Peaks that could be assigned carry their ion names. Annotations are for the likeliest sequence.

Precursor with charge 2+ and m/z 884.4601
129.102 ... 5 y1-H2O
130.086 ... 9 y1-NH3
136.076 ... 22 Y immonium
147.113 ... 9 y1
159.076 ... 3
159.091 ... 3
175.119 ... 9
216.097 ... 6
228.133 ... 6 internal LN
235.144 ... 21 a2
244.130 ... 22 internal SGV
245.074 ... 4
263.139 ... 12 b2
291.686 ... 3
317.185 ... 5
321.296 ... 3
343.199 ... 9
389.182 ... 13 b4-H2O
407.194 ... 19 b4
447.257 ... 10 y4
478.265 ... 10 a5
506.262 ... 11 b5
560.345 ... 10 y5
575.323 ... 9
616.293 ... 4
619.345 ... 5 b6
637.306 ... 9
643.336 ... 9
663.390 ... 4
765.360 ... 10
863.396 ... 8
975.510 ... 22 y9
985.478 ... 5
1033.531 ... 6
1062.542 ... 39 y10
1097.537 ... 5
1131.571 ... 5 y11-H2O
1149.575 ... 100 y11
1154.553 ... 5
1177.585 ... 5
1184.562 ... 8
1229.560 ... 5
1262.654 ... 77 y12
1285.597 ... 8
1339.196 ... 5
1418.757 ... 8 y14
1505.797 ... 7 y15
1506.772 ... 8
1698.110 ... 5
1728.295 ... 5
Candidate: VYSGVLSSGD(+57.02)SVLNSVK - more likely than not

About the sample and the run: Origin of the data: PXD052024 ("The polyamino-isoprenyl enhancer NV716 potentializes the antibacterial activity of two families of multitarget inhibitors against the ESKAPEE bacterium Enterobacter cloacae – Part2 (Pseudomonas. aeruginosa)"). Sample origin: Pseudomonas aeruginosa BWHPSA046. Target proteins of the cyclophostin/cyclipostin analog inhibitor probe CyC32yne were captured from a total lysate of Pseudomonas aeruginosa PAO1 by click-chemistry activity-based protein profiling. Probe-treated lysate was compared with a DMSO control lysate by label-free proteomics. Experimental condition: strain: PAO1; material: total cell lysate; extract: streptavidin enrichment of desthiobiotin-clicked proteins. Digestion of the proteins employed trypsin. The spectra were recorded on Q Exactive Plus. These are deconvoluted peaks, so an ion of higher charge, the precursor included, can appear at its 1+ m/z.